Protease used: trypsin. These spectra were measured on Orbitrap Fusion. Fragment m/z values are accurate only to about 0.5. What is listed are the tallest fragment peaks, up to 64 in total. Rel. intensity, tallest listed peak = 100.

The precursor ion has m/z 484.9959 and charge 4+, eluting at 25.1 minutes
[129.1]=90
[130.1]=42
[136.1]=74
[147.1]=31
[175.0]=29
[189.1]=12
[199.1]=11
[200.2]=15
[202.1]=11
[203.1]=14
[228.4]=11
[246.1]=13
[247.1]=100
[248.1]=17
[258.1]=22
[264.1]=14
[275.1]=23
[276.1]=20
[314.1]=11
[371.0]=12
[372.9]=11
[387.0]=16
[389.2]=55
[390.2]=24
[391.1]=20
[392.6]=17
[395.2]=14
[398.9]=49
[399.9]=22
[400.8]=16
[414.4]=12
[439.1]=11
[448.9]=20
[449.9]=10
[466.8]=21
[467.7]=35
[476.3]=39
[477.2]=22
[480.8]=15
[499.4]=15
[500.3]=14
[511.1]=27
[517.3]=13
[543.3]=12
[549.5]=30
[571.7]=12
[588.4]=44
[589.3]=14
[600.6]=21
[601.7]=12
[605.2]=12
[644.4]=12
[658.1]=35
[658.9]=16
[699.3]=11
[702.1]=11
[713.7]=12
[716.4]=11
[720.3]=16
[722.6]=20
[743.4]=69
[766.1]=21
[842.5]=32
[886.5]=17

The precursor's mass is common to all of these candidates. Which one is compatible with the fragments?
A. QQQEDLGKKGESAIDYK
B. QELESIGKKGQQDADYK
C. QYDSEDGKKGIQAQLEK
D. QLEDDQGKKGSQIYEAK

Choice C (QYDSEDGKKGIQAQLEK). The b and y ion matches total 5 for A, 7 for B, 16 for C and 7 for D.

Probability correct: 99%
Peak annotations:
129.1,y(1)-H2O
136.1,imm Y
147.1,y(1)
258.1,y(2)-H2O
264.1,a(2)
389.2,y(3)
480.8,precursor-H2O⁴⁺
517.3,y(4)
588.4,y(5)
589.3,y(5) iso1
600.6,y(11)²⁺
605.2,b(5)-H2O
658.1,y(12)²⁺
699.3,y(6)-NH3
716.4,y(6)
720.3,b(6)-H2O
722.6,y(13)²⁺
766.1,y(14)²⁺ or b(14)-H2O²⁺
886.5,y(8)